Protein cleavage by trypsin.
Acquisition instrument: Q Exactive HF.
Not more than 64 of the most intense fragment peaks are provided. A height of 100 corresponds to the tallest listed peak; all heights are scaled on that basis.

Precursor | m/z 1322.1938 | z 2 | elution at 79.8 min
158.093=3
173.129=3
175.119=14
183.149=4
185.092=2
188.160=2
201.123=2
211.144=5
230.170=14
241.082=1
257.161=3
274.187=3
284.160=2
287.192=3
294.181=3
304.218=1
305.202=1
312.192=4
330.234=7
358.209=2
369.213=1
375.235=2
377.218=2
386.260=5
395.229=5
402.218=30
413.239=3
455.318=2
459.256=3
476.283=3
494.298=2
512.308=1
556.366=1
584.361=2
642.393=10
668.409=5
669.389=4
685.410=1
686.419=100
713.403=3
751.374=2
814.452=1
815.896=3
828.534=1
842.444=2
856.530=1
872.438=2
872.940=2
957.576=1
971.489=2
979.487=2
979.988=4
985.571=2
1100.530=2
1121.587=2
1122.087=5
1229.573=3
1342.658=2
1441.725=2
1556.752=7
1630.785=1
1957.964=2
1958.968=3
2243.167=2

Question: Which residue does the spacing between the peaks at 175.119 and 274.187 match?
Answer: gap=99.068; residue=valine (V); residue mass=99.068

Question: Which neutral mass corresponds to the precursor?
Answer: Computed: 2642.373 Da. Method: (m/z − 1.00728) × 2.

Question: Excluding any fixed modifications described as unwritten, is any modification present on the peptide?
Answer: Modified: yes (a TMT 6/10/11-plex tag on the N-terminus and a TMT 6/10/11-plex tag on K4).

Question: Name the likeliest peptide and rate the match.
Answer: [TMT6plex]-GDPK[TMT6plex]EEEEEELVDPLTTVR - 99%

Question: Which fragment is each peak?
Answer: 158.093: y1-NH3, 173.129: int(TV-CO), 175.119: y1, 183.149: int(PL-CO), 201.123: int(TV), 211.144: int(PL), 230.170: whole tag, 257.161: y2-NH3, 274.187: y2, 287.192: b1, 294.181: int(PLT-H2O), 312.192: int(PLT), 358.209: y3-NH3, 375.235: y3, 402.218: b2, 413.239: int(PLTT), 455.318: int(PK[TMT6plex]), 459.256: y4-NH3, 476.283: y4, 512.308: int(PLTTV), 584.361: int(PK[TMT6plex]E), 668.409: y6-H2O, 669.389: y6-NH3, 686.419: y6, 713.403: int(PK[TMT6plex]EE), 751.374: b9++, 815.896: b10++, 828.534: a4, 842.444: int(PK[TMT6plex]EEE), 856.530: b4, 872.438: b11++, 872.940: b11++ isotope, 957.576: a5, 971.489: int(PK[TMT6plex]EEEE), 979.487: b13++, 979.988: b13++ isotope, 985.571: b5, 1121.587: y17++, 1630.785: b10, 1957.964: b13, 1958.968: b13 isotope

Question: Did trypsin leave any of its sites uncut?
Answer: Number missed: 1, directly after K4.